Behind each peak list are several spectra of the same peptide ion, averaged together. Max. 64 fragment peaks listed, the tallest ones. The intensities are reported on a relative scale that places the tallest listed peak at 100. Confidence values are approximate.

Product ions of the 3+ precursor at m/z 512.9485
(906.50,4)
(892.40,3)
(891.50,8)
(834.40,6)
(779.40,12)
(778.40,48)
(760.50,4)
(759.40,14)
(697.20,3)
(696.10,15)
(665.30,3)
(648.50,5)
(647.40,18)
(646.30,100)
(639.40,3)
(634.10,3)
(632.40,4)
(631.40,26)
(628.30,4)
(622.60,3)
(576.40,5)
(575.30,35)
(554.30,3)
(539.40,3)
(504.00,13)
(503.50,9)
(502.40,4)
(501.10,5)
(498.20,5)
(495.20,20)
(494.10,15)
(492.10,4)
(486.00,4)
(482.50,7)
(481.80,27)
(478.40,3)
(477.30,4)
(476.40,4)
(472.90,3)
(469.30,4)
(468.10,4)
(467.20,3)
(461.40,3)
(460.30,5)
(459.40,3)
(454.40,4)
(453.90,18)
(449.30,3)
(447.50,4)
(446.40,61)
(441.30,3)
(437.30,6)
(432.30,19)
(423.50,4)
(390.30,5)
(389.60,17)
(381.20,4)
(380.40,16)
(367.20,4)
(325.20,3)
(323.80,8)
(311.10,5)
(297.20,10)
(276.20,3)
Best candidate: KLPYEFIADALEK (confidence 0.99)
Modifications: none
Calculated mass: 1535.8235 Da
Share of listed intensity explained: 67%
Bonds covered: 7 of 12
Protein's organism: Schizosaccharomyces pombe
Peak labels: 276.20 (y(2)); 460.30 (y(4)); 575.30 (y(5)); 646.30 (y(6)); 323.80 (y(6)^2); 759.40 (y(7)); 380.40 (y(7)^2); 906.50 (y(8)); 453.90 (y(8)^2); 502.40 (b(4)); 778.40 (b(6)); 389.60 (b(6)^2); 891.50 (b(7)); 446.40 (b(7)^2); 481.80 (b(8)^2); 539.40 (b(9)^2); 631.40 (b(5) or b(11)^2); 696.10 (b(12)^2 or y(12)-H2O^2); 576.40 (y(5) M+1); 647.40 (y(6) M+1); 760.50 (y(7) M+1); 779.40 (b(6) M+1); 892.40 (b(7) M+1)

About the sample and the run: organism=Schizosaccharomyces pombe. MS/MS fragmentation: CID. Fragments were measured at unit resolution, so match them within 0.5 m/z.